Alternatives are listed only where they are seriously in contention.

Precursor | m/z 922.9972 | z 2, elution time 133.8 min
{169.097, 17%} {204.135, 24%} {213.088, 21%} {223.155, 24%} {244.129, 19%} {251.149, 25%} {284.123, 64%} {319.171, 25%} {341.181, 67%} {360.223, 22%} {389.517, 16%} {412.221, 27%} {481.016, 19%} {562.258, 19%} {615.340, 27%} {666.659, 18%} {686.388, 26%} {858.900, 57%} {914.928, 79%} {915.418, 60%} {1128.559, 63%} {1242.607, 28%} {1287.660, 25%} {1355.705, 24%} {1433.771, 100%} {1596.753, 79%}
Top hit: APDKPVGSFLFAGPTGVGK (prob. 0.90)
Modifications: none; Molecular formula: C86H133N21O24; Calculated monoisotopic mass: 1843.9832 Da; Precursor error: -1.8 ppm; Bond coverage: 8 of 18; From protein: ATP-binding protease component ClpA (clpA, Q9I0L8); Species: Pseudomonas aeruginosa; Observed mass: 1843.980 Da
Peak identities: 1433.771 y15; 341.181 internal PDK; 284.123 b3; 412.221 b4; 615.340 y7; 686.388 y8; 1287.660 b13; 204.135 y2; 360.223 y4; 244.129 internal VGS; 169.097 b2

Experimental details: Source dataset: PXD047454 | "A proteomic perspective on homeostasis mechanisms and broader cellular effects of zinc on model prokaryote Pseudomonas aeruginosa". The analysed material came from Pseudomonas aeruginosa PAO1. Recorded for this sample: material: cells; medium: M9 minimal medium; time: 16 h (mid-log phase). Protein cleavage by trypsin. The mass spectrometer was Q Exactive.